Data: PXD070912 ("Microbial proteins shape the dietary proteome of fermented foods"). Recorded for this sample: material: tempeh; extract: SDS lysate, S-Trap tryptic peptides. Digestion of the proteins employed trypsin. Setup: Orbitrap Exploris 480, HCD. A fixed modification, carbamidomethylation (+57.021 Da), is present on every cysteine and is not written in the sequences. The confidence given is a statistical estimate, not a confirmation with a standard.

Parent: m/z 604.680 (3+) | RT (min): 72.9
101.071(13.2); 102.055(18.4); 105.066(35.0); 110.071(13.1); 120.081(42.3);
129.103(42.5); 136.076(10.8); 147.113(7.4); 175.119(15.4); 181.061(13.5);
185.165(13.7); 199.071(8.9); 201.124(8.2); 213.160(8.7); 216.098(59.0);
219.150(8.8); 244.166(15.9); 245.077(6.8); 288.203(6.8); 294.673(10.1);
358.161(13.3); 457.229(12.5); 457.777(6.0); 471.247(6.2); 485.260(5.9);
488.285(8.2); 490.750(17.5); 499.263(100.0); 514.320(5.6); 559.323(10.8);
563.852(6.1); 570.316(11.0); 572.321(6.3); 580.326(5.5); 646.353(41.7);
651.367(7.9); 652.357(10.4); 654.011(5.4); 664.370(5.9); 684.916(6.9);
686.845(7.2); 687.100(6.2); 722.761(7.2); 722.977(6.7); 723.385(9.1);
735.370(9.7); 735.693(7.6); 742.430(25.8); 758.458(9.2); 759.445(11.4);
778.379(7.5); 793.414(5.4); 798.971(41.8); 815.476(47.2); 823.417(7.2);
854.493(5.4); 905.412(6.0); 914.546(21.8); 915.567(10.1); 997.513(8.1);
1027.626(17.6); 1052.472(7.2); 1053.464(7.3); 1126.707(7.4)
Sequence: SQIDEIVLVGGSTRIPK
Assignment confidence: high, 99%
Other contenders: none
Mods: none
Bonds covered: 10 of 16
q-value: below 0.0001
Observed mass: 1811.018 Da
Stretches of unproven order: S1-Q2, E5-I6, G11-I15
What each peak is: 101.071 [imm(Q)]; 102.055 [imm(E)]; 129.103 [y1-H2O]; 147.113 [y1]; 199.071 [b2-NH3]; 216.098 [b2]; 244.166 [y2]; 358.161 [internal IDE]; 457.229 [internal DEIV]; 457.777 [y9 2+]; 471.247 [internal IDEI]; 514.320 [y10 2+]; 563.852 [y11 2+]; 684.916 [y13 2+]; 742.430 [y14 2+]; 758.458 [y7]; 798.971 [y15 2+]; 815.476 [y8]; 854.493 [y16-NH3 2+]; 914.546 [y9]; 1027.626 [y10]; 1126.707 [y11]